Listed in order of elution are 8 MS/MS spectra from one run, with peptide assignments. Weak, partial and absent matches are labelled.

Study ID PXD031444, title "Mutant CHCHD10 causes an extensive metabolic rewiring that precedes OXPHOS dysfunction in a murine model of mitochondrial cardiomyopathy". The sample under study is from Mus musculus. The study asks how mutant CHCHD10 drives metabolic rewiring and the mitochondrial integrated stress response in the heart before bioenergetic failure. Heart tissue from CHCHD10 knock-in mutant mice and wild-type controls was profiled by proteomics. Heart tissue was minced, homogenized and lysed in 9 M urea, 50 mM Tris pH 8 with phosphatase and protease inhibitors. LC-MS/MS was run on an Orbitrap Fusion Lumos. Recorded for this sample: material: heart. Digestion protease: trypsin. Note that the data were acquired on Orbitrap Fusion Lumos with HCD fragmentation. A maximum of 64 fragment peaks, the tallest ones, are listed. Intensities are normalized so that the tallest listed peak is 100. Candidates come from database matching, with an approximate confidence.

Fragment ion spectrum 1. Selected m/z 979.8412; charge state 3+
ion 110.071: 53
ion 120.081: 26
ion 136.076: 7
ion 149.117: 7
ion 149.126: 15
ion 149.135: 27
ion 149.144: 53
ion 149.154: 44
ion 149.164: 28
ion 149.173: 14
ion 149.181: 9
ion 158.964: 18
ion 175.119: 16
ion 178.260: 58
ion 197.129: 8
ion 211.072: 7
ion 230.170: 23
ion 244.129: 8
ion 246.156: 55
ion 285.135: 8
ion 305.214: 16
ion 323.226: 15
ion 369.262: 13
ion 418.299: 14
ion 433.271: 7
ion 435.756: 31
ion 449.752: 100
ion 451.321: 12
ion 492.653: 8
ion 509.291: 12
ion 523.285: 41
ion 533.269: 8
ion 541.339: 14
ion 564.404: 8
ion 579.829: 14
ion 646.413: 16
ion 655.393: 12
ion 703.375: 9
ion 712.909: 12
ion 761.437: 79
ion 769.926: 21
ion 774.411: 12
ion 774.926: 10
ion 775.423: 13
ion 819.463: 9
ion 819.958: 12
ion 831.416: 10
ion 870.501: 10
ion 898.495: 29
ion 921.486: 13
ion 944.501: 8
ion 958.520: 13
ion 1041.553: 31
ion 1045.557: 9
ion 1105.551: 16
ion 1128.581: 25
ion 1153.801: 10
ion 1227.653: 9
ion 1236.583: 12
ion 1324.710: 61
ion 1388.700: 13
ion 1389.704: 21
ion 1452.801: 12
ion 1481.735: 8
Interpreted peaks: 175.119 [y1] | 246.156 [y2] | 533.269 [y5] | 703.375 [y7] | 774.411 [y8] | 921.486 [y9] | 369.262 [b1²⁺] | 541.339 [b4²⁺] | 655.393 [b6²⁺] | 712.909 [b7²⁺] | 769.926 [b8²⁺] | 819.463 [b9²⁺] | 120.081 [F immonium] | 305.214 [cleaved tag] | 819.958 [b9²⁺+i]
Candidate peptides:
* (tmtpro)-K(tmtpro)IC(cam)ALDDNVC(cam)M(ox)AFAGLTADAR selected as M+1 99%
Formula: C112[13C]14H208N30[15N]4O39S3

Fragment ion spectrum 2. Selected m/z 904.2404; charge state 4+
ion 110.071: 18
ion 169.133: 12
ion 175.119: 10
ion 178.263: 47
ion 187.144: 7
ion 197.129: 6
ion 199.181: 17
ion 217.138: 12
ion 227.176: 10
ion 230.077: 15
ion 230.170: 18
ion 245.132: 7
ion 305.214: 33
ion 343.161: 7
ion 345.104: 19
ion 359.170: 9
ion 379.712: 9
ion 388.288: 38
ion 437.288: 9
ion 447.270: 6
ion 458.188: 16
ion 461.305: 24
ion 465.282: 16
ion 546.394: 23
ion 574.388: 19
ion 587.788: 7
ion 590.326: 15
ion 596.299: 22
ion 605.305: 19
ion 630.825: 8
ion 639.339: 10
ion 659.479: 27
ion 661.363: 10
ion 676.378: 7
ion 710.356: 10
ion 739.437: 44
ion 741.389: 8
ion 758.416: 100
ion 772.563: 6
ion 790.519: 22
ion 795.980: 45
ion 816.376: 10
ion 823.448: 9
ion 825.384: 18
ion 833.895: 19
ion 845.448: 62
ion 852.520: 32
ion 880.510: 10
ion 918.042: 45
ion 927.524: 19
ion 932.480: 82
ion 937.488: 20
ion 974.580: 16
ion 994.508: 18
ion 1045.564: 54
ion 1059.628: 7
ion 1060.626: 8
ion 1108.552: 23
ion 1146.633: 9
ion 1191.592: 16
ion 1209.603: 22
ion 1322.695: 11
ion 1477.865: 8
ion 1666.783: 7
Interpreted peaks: 175.119 [y1] | 590.326 [y5] | 661.363 [y6] | 758.416 [y7] | 379.712 [y7²⁺] | 845.448 [y8] | 932.480 [y9] | 1045.564 [y10] | 1477.865 [y11] | 739.437 [y11²⁺] | 795.980 [y12²⁺] | 852.520 [y13²⁺] | 918.042 [y14²⁺] | 974.580 [y15²⁺] | 1146.633 [y18²⁺] | 227.176 [b2] | 465.282 [b4] | 676.378 [b6] | 823.448 [b7] | 937.488 [b8] | 994.508 [b9] | 1108.552 [b10] | 1209.603 [b11] | 605.305 [b11²⁺] | 1322.695 [b12] | 1666.783 [b15] | 833.895 [b15²⁺] | 359.170 [y3-NH3] | 741.389 [y7-NH3] | 447.270 [b4-H2O] | 1191.592 [b11-H2O] | 596.299 [b11-H2O²⁺] | 710.356 [b13-H2O²⁺] | 825.384 [b15-NH3²⁺] | 199.181 [a2] | 437.288 [a4] | 217.138 [internal-IM-CO] | 230.077 [internal-DN] | 245.132 [internal-IM] | 343.161 [internal-LDN] | 345.104 [internal-DND] | 458.188 [internal-LDND] | 546.394 [internal-IK(tmtpro)] | 659.479 [internal-LIK(tmtpro)] | 772.563 [internal-LIK(tmtpro)L] | 790.519 [internal-MLIK(tmtpro)] | 110.071 [H immonium] | 305.214 [cleaved tag]
Candidate peptides:
* IITHPNFNGNTLDNDIMLIK(tmtpro)LSSPATLNSR 99%
Formula: C152[13C]7H262N42[15N]2O49S

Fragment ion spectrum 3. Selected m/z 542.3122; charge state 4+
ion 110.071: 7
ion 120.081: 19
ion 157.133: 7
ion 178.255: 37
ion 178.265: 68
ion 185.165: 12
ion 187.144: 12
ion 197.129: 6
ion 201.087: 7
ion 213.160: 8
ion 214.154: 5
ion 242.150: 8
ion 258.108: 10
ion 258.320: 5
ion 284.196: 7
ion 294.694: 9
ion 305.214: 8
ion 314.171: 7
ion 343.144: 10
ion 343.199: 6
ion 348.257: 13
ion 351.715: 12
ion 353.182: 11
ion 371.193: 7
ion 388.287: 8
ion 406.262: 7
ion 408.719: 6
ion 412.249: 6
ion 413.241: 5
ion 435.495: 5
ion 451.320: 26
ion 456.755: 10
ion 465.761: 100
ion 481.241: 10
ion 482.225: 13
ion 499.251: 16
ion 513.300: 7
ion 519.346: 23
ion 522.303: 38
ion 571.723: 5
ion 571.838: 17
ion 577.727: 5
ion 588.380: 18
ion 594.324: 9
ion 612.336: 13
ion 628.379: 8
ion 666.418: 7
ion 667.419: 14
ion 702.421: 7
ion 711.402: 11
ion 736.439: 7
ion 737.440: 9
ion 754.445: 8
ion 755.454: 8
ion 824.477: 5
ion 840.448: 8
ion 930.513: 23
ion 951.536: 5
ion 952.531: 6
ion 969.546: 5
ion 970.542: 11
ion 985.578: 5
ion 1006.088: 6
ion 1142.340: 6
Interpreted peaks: 451.320 [y1] | 588.380 [y2] | 294.694 [y2²⁺] | 702.421 [y3] | 351.715 [y3²⁺] | 930.513 [y5] | 465.761 [y5²⁺] | 522.303 [y6²⁺] | 571.838 [y7²⁺] | 628.379 [y8²⁺] | 242.150 [b2] | 499.251 [b4] | 612.336 [b5] | 711.402 [b6] | 840.448 [b7] | 343.199 [y3-NH3²⁺] | 408.719 [y4-NH3²⁺] | 353.182 [b3-NH3] | 481.241 [b4-H2O] | 482.225 [b4-NH3] | 594.324 [b5-H2O] | 214.154 [a2] | 185.165 [internal-LV-CO] | 201.087 [internal-EA] | 213.160 [internal-LV] | 258.108 [internal-QE] | 284.196 [internal-AIV] | 314.171 [internal-EAI] | 343.144 [internal-PMN] | 371.193 [internal-IQE] | 413.241 [internal-LVEA] | 110.071 [H immonium] | 305.214 [cleaved tag]
Candidate peptides:
* QIQELVEAIVLPMNHK(tmtpro) 99%
Formula: C91[13C]7H165N23[15N]2O27S

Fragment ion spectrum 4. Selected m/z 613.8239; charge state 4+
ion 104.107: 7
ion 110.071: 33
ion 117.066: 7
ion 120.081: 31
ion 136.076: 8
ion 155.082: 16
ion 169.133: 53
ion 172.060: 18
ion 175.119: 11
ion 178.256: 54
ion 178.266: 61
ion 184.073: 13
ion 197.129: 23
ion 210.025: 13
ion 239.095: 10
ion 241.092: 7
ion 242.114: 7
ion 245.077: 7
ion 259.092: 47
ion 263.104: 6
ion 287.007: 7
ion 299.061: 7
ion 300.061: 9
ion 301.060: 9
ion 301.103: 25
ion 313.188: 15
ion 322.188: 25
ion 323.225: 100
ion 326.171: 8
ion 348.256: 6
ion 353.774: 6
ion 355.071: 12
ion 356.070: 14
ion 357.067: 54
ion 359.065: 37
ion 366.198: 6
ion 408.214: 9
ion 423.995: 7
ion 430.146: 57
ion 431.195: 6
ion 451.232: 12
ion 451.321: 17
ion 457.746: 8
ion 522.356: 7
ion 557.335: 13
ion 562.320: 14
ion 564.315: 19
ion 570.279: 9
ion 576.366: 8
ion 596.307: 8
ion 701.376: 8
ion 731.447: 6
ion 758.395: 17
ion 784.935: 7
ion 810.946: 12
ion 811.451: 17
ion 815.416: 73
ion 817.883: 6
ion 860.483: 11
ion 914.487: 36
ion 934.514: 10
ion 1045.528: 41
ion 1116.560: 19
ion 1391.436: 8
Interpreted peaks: 175.119 [y1] | 322.188 [y2] | 451.232 [y3] | 564.315 [y4] | 701.376 [y5] | 758.395 [y6] | 815.416 [y7] | 408.214 [y7²⁺] | 914.487 [y8] | 457.746 [y8²⁺] | 1045.528 [y9] | 1116.560 [y10] | 326.171 [internal-PVE] | 110.071 [H immonium] | 120.081 [F immonium]
Candidate peptides:
* (tmtpro)-SGPVEDFVSLAMVGGHLEFR selected as M+1 99%
Formula: C104[13C]7H172N26[15N]2O32S

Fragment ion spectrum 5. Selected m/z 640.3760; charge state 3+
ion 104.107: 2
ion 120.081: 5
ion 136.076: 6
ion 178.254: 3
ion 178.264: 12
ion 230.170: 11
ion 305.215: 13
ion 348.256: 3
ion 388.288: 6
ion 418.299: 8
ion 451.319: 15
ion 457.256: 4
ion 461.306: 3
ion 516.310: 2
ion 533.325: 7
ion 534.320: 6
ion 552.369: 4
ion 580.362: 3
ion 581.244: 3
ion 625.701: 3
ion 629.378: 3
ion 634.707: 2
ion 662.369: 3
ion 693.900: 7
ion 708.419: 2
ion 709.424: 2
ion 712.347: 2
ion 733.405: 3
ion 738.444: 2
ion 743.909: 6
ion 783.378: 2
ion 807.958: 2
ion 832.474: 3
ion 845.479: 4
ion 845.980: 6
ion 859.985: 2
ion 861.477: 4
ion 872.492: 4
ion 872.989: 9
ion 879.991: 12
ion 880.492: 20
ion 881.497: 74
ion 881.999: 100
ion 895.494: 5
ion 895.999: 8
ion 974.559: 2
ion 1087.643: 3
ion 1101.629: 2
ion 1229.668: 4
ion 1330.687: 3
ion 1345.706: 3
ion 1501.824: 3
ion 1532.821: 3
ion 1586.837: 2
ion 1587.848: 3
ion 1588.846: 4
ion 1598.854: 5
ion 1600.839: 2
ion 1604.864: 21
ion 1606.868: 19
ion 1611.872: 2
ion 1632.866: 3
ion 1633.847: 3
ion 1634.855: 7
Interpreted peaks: nothing assigned
Candidate peptides: none found

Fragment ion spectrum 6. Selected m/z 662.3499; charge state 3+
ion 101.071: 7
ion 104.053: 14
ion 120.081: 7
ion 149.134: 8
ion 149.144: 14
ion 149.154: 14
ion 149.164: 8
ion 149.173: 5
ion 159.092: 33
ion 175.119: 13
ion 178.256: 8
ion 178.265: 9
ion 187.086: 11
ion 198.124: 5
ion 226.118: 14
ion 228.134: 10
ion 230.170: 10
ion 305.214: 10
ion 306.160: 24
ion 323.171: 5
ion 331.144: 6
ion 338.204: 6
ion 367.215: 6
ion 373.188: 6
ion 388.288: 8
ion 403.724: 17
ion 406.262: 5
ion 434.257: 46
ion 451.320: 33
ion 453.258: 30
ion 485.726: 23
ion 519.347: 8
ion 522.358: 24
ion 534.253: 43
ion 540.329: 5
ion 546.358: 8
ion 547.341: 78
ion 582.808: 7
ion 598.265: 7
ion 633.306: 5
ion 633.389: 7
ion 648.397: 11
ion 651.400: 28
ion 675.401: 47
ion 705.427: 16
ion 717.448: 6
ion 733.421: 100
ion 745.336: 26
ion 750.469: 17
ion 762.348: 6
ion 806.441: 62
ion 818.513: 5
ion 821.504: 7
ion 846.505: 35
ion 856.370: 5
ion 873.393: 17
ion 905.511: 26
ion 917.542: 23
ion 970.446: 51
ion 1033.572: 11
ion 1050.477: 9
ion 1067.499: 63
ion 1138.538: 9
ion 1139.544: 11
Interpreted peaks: 175.119 [y1] | 306.160 [y2] | 598.265 [y4] | 745.336 [y5] | 873.393 [y6] | 970.446 [y7] | 485.726 [y7²⁺] | 1067.499 [y8] | 534.253 [y8²⁺] | 1138.538 [y9] | 434.257 [b1] | 547.341 [b2] | 733.421 [b3] | 846.505 [b4] | 917.542 [b5] | 856.370 [y6-NH3] | 1050.477 [y8-NH3] | 406.262 [a1] | 519.347 [a2] | 705.427 [a3] | 818.513 [a4] | 198.124 [internal-PQ-CO] | 226.118 [internal-PQ] | 323.171 [internal-PPQ] | 373.188 [internal-PQF] | 633.306 [internal-PPQFY] | 762.348 [internal-PPQFYE] | 101.071 [Q immonium] | 104.053 [M immonium] | 120.081 [F immonium] | 159.092 [W immonium] | 305.214 [cleaved tag] | 1139.544 [y9+i]
Candidate peptides:
* (tmtpro)-EIWLAPPQFYEMR selected as M+1 99%
Formula: C88[13C]7H139N19[15N]2O23S

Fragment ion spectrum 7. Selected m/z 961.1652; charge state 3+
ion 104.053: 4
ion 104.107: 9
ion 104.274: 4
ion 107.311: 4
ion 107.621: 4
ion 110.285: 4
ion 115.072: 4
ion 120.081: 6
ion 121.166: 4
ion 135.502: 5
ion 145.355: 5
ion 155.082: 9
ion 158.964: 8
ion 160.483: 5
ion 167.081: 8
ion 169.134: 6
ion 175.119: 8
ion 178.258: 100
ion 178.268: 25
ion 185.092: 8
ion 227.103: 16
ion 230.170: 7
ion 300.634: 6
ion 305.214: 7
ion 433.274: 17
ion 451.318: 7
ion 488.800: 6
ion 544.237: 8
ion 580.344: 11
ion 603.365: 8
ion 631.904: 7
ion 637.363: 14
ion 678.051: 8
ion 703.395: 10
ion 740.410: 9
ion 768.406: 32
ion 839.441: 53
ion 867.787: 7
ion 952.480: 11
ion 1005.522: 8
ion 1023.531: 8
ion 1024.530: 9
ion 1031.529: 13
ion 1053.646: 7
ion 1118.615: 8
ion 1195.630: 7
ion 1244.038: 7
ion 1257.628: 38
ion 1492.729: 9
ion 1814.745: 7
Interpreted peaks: 175.119 [y1] | 703.395 [y7] | 1031.529 [y10] | 1257.628 [y12] | 433.274 [b1] | 580.344 [b2] | 637.363 [b3] | 768.406 [b4] | 839.441 [b5] | 1023.531 [b7] | 1005.522 [b7-H2O] | 1118.615 [b8-H2O] | 740.410 [a4] | 104.053 [M immonium] | 120.081 [F immonium] | 305.214 [cleaved tag] | 1024.530 [b7+i]
Candidate peptides:
* (tmtpro)-QFGMAPSIGPVSFPEAQEGLMGIGR selected as M+1 90%
Formula: C122[13C]7H203N31[15N]2O37S2

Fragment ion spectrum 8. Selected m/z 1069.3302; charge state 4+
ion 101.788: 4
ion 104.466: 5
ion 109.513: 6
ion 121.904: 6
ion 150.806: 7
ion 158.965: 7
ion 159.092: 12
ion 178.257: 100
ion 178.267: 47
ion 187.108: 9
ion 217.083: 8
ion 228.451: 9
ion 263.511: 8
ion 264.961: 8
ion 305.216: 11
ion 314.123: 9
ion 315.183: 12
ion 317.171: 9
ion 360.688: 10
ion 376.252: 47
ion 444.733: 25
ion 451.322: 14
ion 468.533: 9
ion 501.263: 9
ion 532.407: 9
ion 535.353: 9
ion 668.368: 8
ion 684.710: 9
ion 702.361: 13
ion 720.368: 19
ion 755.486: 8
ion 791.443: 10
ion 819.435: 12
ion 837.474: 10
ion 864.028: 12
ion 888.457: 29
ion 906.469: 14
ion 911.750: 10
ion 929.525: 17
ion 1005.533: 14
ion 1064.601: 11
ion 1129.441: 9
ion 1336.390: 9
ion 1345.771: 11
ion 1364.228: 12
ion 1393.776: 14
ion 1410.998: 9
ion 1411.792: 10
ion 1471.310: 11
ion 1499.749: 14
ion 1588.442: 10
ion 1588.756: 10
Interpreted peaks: 451.322 [y1] | 864.028 [y9²⁺] | 1393.776 [y18²⁺] | 929.525 [y18³⁺] | 376.252 [b1] | 720.368 [b4] | 819.435 [b5] | 906.469 [b6] | 1005.533 [b7] | 702.361 [b4-H2O] | 888.457 [b6-H2O] | 791.443 [a5] | 305.216 [cleaved tag]
Candidate peptides:
* (tmtpro)-APC(cam)SVSVLDTPGPPIN(deam)FVFEDIRK(tmtpro)DSVLC(cam)K(tmtpro) 85%
* other 15%
Formula: C173[13C]21H312N40[15N]6O56S2